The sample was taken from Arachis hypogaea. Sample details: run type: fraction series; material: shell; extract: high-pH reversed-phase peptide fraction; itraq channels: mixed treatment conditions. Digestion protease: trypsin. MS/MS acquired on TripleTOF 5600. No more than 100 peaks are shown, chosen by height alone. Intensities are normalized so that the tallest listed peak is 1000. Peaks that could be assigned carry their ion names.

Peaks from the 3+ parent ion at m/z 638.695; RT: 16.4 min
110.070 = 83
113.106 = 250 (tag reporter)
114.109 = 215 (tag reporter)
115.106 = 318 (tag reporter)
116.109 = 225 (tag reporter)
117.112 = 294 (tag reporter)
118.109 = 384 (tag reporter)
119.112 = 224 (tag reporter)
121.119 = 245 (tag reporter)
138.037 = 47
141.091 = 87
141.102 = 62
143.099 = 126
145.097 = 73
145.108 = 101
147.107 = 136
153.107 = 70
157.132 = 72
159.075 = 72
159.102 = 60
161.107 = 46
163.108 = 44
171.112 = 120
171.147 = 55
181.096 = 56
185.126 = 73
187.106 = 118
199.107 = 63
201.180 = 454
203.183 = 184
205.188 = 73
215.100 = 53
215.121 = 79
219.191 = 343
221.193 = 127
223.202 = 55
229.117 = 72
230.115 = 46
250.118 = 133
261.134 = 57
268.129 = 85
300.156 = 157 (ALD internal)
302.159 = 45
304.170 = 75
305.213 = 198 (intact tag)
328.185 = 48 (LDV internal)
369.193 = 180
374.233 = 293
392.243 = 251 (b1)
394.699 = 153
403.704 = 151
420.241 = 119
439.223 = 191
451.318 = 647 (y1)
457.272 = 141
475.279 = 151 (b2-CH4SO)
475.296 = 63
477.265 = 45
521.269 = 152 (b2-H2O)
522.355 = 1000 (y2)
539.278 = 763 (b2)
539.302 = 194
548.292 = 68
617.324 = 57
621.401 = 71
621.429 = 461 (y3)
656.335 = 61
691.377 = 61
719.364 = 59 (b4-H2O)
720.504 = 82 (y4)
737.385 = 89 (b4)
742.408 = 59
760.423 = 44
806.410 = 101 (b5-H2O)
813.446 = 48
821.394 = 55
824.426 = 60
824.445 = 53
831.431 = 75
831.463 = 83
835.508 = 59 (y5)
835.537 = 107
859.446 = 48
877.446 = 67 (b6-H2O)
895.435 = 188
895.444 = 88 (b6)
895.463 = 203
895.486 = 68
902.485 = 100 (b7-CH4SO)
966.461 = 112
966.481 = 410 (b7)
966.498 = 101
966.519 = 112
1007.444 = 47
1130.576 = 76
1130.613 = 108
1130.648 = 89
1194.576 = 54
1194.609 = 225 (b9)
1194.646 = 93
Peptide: [iTRAQ8plex]-SM[Oxidation]PTSAALDVVAK[iTRAQ8plex]
Estimated confidence: 99%
Modifications: an iTRAQ 8-plex tag on the N-terminus, oxidation on M2 and an iTRAQ 8-plex tag on K13
Chemical formula: C69[13C]14H144N20[15N]2O26S
Theoretical neutral mass: 1913.0753 Da
Explained intensity: 50%
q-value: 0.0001
Species: Arachis hypogaea
Neutral mass: 1913.063 Da